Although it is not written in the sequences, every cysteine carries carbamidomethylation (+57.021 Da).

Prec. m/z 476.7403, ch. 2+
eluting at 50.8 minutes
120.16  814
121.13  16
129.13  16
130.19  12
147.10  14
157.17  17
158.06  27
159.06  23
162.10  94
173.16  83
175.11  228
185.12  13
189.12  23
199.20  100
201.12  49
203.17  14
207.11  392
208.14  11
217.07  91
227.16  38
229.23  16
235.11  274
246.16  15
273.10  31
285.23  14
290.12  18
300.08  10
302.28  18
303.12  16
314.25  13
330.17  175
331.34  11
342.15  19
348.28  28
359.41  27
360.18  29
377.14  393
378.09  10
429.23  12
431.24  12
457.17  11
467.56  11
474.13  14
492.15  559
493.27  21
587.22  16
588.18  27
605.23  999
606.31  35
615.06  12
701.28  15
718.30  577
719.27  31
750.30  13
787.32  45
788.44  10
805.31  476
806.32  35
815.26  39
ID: FSILDSDR
How sure: 99%
Mass error: -0.1 ppm
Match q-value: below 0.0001
Protein match: Putative endodeoxyribonuclease (SPN3US_0206, G5DEU9)
Protein positions: 150-157
Neutral mass: 951.466 Da
Stretches of unproven order: S6-D7
Ion assignments: y1-NH3 = 158.06, y1 = 175.11, a2 = 207.11, b2-H2O = 217.07, b2 = 235.11, y2-NH3 = 273.10, b3-H2O = 330.17, b3 = 348.28, y3 = 377.14, y3 isotope = 378.09, y4 = 492.15, y4 isotope = 493.27, y5-NH3 = 588.18, y5 = 605.23, y5 isotope = 606.31, y6 = 718.30, y6 isotope = 719.27, y7-H2O = 787.32, y7-H2O isotope = 788.44, y7 = 805.31, y7 isotope = 806.32

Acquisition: Sample origin: Salmonella phage SPN3US. Protein digestion was performed with trypsin. Instrument of acquisition: Orbitrap Fusion Lumos. Low-resolution MS/MS; allow 0.5 m/z on fragment masses.